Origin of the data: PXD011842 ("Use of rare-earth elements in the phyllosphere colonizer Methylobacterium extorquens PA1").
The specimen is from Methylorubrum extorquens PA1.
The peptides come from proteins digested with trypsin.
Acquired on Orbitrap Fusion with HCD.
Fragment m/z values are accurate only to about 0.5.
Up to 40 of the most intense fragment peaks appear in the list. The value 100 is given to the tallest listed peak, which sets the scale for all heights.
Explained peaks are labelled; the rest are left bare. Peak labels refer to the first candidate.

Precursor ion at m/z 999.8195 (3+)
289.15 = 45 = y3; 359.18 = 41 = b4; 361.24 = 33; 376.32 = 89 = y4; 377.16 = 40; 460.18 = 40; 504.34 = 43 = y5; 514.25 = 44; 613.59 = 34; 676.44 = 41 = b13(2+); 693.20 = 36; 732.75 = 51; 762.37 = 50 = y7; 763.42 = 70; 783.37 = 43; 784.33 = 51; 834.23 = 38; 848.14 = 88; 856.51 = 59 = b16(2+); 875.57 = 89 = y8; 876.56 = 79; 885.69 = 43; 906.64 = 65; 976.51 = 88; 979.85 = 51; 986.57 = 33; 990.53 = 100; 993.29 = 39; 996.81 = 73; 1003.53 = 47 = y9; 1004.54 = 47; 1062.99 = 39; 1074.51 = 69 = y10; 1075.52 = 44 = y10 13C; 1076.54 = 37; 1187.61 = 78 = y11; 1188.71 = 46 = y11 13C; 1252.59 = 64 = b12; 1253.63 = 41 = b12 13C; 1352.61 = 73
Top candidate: VGSDALWDHAEAVMTQVLAQIEEQSGGR, 0.90
Precursor mass error: +2.3 ppm | Bonds covered: 12 of 27 | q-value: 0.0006 | Organism: Methylorubrum extorquens